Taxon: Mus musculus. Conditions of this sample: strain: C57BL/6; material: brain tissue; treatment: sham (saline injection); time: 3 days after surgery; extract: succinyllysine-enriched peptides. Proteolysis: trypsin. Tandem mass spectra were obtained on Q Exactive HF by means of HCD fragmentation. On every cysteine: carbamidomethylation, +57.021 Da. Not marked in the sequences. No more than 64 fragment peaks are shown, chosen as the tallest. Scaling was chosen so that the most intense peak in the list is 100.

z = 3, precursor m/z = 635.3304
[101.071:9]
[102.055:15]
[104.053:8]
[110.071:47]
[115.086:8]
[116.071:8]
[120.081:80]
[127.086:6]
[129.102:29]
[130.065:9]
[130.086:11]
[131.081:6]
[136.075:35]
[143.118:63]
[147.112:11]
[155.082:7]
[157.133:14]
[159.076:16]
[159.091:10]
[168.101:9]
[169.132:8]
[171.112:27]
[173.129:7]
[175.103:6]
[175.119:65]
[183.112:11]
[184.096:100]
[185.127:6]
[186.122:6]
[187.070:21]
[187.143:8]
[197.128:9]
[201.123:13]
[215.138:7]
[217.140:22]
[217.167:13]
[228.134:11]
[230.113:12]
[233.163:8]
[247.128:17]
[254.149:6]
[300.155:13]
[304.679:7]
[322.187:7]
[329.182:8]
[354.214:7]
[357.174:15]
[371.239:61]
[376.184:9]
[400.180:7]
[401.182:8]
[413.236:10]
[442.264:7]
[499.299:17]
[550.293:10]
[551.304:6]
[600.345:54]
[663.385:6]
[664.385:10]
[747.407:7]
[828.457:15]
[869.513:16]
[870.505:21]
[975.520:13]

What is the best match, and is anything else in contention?
GLGEISAATEFK[Succinyl]TQPVR
Reliability: 99%
Alternatives: -

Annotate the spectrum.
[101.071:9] [immonium Q]
[102.055:15] [immonium E]
[104.053:8] [none]
[110.071:47] [none]
[115.086:8] [none]
[116.071:8] [none]
[120.081:80] [immonium F]
[127.086:6] [none]
[129.102:29] [none]
[130.065:9] [none]
[130.086:11] [none]
[131.081:6] [none]
[136.075:35] [none]
[143.118:63] [a2]
[147.112:11] [none]
[155.082:7] [none]
[157.133:14] [none]
[159.076:16] [none]
[159.091:10] [none]
[168.101:9] [none]
[169.132:8] [none]
[171.112:27] [b2]
[173.129:7] [none]
[175.103:6] [none]
[175.119:65] [y1]
[183.112:11] [none]
[184.096:100] [none]
[185.127:6] [none]
[186.122:6] [y3^2]
[187.070:21] [none]
[187.143:8] [none]
[197.128:9] [none]
[201.123:13] [none]
[215.138:7] [none]
[217.140:22] [none]
[217.167:13] [none]
[228.134:11] [b3]
[230.113:12] [int(SAA)]
[233.163:8] [none]
[247.128:17] [none]
[254.149:6] [none]
[300.155:13] [int(LGE)]
[304.679:7] [none]
[322.187:7] [none]
[329.182:8] [a4]
[354.214:7] [y3-NH3]
[357.174:15] [b4]
[371.239:61] [y3]
[376.184:9] [none]
[400.180:7] [none]
[401.182:8] [none]
[413.236:10] [int(LGEI)]
[442.264:7] [none]
[499.299:17] [y4]
[550.293:10] [none]
[551.304:6] [none]
[600.345:54] [y5]
[663.385:6] [none]
[664.385:10] [none]
[747.407:7] [none]
[828.457:15] [y6]
[869.513:16] [none]
[870.505:21] [none]
[975.520:13] [y7]

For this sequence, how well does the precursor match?
The calculated m/z equals 635.3302; accordingly, the error equals +0.3 ppm.